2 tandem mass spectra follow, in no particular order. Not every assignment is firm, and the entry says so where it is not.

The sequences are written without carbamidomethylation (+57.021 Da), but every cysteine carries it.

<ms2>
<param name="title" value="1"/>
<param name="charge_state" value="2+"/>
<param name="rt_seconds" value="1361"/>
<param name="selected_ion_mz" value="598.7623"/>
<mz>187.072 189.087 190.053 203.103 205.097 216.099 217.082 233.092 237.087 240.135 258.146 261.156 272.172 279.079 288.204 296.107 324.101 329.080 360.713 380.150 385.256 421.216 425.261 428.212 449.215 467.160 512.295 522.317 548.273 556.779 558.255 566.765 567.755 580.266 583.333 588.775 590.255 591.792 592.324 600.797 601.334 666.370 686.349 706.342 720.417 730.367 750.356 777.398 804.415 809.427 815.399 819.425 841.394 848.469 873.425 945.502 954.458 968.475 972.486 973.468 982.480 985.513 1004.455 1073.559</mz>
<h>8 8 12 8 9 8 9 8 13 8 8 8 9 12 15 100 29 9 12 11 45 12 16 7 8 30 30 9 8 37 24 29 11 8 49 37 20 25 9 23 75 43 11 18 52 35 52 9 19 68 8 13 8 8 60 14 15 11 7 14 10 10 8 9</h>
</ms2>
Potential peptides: {"CYE(+14.02)M(+15.99)ASHLR": 0.90}
PTMs: methylation on E3 and oxidation on M4 | Mass error: -1.1 ppm | Share of listed intensity explained: 41% | Backbone bonds with an ion: 6 of 8 | Order not fixed by the main ion series: C1-Y2, L8-R9
Interpreted peaks: y2 (288.204); a2 (296.107); b2 (324.101); y3 (425.261); y7-H2O 2+ (428.212); b3 (467.160); y4 (512.295); prec-CH4SO 2+ (566.765); y5 (583.333); prec-NH3 2+ (590.255); y6-CH4SO (666.370); y6 (730.367); y7-CH4SO (809.427); y7 (873.425); y8-CH4SO (972.486)

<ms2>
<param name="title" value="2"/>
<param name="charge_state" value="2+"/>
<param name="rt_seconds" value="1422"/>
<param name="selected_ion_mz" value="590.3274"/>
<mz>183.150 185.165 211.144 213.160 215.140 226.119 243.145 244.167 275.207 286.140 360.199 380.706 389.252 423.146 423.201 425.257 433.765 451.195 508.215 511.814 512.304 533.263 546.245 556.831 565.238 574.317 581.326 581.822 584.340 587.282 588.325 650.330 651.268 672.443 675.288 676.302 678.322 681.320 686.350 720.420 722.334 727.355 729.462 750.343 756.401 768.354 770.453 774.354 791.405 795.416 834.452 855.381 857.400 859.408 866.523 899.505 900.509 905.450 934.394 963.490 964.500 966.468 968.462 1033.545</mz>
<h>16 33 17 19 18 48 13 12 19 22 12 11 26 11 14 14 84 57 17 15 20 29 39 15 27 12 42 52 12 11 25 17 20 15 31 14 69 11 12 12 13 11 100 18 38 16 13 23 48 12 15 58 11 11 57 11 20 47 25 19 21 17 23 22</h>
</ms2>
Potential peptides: {"(+27.99)-EGVHGGLINKK": 0.80}
Interpreted peaks: internal NK (243.145); y2 (275.207); a3 (286.140); y3 (389.252); a4 (423.201); y8 2+ (433.765); b4 (451.195); b5 (508.215); y10 2+ (511.814); b6 (565.238); prec-H2O 2+ (581.326); prec-H2O 2+ isotope (581.822); a7 (650.330); y6 (672.443); b7 (678.322); y7 (729.462); b8 (791.405); y8 (866.523); b9 (905.450); b10 (1033.545)

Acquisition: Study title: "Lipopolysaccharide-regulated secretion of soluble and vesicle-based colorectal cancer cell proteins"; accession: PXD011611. Derived from Homo sapiens. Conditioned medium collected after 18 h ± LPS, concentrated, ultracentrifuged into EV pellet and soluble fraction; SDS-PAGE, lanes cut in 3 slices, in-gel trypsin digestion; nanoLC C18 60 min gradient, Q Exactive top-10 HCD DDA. The proteins underwent trypsin digestion. These are HCD spectra acquired on Q Exactive.